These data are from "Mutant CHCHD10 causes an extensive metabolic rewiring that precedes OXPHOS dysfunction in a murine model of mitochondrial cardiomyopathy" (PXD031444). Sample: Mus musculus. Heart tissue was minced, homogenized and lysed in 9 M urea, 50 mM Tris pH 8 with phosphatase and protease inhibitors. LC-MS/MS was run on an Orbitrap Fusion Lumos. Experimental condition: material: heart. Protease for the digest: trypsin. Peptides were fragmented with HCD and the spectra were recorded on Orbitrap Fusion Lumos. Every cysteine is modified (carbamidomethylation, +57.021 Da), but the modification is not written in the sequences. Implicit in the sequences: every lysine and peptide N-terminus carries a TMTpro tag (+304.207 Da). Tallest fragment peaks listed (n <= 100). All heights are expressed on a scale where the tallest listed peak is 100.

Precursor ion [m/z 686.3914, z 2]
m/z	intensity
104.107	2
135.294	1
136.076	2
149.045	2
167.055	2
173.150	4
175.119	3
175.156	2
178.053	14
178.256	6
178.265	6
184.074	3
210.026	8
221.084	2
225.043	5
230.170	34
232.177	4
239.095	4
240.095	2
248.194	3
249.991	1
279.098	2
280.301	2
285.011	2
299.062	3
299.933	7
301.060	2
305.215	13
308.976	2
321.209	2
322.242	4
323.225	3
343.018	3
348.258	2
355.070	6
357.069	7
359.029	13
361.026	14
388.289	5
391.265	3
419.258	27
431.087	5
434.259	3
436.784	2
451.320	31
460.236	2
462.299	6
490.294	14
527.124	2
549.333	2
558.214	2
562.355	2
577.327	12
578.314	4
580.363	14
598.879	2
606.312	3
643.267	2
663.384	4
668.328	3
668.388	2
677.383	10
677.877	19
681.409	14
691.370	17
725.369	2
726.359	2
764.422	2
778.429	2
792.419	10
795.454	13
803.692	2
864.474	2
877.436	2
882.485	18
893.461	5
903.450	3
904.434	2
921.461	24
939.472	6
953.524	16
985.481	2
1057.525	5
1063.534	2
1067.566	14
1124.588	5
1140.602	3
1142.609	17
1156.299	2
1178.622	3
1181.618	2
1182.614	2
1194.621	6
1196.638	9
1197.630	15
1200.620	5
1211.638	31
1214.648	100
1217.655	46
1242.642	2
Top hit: NASNTEK - 99%
Modified residues: only the fixed ones
Share of listed intensity explained: 36%
Backbone bonds with an ion: 6 of 6
Protein: Nucleosome assembly protein 1-like 4 (Nap1l4, Q78ZA7)
Species: Mus musculus
Precursor neutral mass: 1370.768 Da
Residues the ladder does not order: none
Peak labels: 305.215 tag ion, 391.265 a1, 419.258 b1, 451.320 y1, 462.299 a2, 490.294 b2, 549.333 a3, 562.355 y2-H2O, 577.327 b3, 580.363 y2, 677.383 precursor-H2O++, 677.877 precursor-NH3++, 681.409 y3, 691.370 b4, 764.422 a5, 778.429 y4-NH3, 792.419 b5, 795.454 y4, 864.474 y5-H2O, 882.485 y5, 893.461 a6, 903.450 b6-H2O, 904.434 b6-NH3, 921.461 b6, 953.524 y6